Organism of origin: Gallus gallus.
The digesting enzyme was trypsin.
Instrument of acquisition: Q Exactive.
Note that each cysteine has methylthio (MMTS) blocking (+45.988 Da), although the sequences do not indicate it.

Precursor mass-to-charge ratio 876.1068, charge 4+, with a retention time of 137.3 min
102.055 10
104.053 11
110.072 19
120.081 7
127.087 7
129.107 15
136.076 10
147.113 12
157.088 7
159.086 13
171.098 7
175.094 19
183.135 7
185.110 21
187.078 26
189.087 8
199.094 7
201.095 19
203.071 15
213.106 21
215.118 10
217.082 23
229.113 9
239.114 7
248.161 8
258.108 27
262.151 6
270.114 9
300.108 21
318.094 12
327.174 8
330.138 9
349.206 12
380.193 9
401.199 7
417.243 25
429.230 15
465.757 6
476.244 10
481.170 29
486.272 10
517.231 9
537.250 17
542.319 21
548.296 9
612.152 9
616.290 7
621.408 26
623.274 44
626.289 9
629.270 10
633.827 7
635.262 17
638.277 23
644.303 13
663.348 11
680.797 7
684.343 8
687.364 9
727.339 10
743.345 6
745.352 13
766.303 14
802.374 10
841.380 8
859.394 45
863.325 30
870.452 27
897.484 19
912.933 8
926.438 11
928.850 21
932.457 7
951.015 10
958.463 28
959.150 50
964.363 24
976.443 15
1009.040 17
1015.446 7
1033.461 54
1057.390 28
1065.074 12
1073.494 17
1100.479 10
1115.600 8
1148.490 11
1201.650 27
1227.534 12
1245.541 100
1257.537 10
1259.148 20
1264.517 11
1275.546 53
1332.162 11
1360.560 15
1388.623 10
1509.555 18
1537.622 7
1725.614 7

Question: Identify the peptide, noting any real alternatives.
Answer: IEHTYTGGVDSDLGEAMSECDPDGPLMCHTTK
P(correct): 99%

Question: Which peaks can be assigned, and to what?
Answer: 102.055 imm. E, 104.053 imm. M, 110.072 imm. H, 136.076 imm. Y, 147.113 y1, 189.087 int. SE-CO, 217.082 int. SE, 239.114 int. HT, 248.161 y2, 258.108 int. GEA, 318.094 int. DSD, 349.206 y3, 380.193 b3, 486.272 y4, 517.231 y9++, 537.250 b10++, 623.274 y11++, 626.289 b5-H2O, 629.270 b12-H2O++, 635.262 y5, 638.277 b12++, 644.303 b5, 680.797 y12++, 727.339 b6-H2O, 745.352 b6, 766.303 y6, 802.374 b7, 841.380 b8-H2O, 859.394 b8, 863.325 y15++, 928.850 y16++, 958.463 b9, 964.363 y17++, 976.443 y8, 1015.446 y9-H2O, 1033.461 y9, 1057.390 y19++, 1073.494 b10, 1148.490 y10, 1227.534 y11-H2O, 1245.541 y11, 1257.537 b12-H2O, 1275.546 b12, 1360.560 y12, 1388.623 b13, 1509.555 y13, 1725.614 y15

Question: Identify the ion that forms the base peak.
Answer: m/z 1245.541 is due to y11, that is, the last 11 residues (PDGPLMCHTTK), charge 1+.

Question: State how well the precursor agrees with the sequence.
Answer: Expected m/z 876.1075; deviation -0.8 ppm.